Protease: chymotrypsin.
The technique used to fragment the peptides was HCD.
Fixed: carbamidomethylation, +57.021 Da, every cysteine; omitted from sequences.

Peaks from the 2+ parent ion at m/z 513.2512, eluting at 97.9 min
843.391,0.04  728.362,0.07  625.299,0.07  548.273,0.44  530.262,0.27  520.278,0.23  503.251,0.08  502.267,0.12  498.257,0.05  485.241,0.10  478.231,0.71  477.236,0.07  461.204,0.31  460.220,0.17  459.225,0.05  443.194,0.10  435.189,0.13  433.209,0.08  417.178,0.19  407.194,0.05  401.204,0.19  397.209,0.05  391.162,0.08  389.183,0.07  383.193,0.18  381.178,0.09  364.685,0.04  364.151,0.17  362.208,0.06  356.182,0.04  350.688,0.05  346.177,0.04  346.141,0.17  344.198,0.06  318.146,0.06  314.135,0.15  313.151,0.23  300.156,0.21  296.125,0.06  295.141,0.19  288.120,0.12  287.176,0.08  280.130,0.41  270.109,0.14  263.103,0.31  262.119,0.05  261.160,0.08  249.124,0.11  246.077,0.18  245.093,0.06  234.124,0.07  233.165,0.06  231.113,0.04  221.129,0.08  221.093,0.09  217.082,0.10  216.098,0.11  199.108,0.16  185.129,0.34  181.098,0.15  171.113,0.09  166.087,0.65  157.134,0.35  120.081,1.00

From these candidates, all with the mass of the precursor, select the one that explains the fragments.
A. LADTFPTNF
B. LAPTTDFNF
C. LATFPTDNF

A - LADTFPTNF.

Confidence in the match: confident, 99%
Marked peaks:
- Imm-F, 120.08
- a2, 157.13
- y1, 166.09
- int. PT-CO, 171.11
- int. PT-H2O, 181.10
- b2, 185.13
- int. PT, 199.11
- int. TN, 216.10
- int. DT, 217.08
- int. TF-CO, 221.13
- int. TF-H2O, 231.11
- int. TF, 249.12
- y2-H2O, 262.12
- y2-NH3, 263.10
- int. ADT-H2O, 270.11
- y2, 280.13
- int. ADT, 288.12
- int. PTN-H2O, 295.14
- b3, 300.16
- int. PTN, 313.15
- int. TFP, 346.18
- y3-NH3, 364.15
- y3, 381.18
- b4-H2O, 383.19
- b4, 401.20
- int. ADTF, 435.19
- y4-H2O, 460.22
- y4-NH3, 461.20
- y4, 478.23
- a5, 520.28
- b5-H2O, 530.26
- b5, 548.27
- y5, 625.30
- b7-H2O, 728.36
- b8-NH3, 843.39